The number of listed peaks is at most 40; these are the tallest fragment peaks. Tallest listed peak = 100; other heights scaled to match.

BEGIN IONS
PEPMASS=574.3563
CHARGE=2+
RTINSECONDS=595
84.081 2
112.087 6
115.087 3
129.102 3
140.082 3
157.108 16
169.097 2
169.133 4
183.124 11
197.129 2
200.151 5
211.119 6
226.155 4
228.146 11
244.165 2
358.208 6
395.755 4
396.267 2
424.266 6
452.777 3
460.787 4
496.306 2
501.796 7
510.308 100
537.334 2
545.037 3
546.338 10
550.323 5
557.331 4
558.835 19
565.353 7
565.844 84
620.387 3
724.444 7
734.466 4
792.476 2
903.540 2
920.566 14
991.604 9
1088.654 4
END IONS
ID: RAPVPVR[Methyl]GGPK [99%]
Mass error: -0.4 ppm | Backbone bonds with an ion: 6 of 10 | Neutral mass: 1146.698 Da
Matched peaks: 84.081 = Imm-K-NH3, 112.087 = Imm-R-NH3, 129.102 = y1-H2O, 169.097 = internal AP, 169.133 = internal PV-CO, 197.129 = internal PV, 200.151 = a2, 211.119 = b2-NH3, 226.155 = y2-H2O, 228.146 = b2, 244.165 = y2, 358.208 = y4, 395.755 = b7++, 424.266 = b4, 452.777 = b9++, 460.787 = y9++, 496.306 = y10++, 565.353 = prec-H2O++, 565.844 = prec-NH3++, 620.387 = b6, 724.444 = y7, 903.540 = y9-NH3, 920.566 = y9, 991.604 = y10

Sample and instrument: Material from Homo sapiens was analysed. The protease here was trypsin. Fragmentation was done with HCD.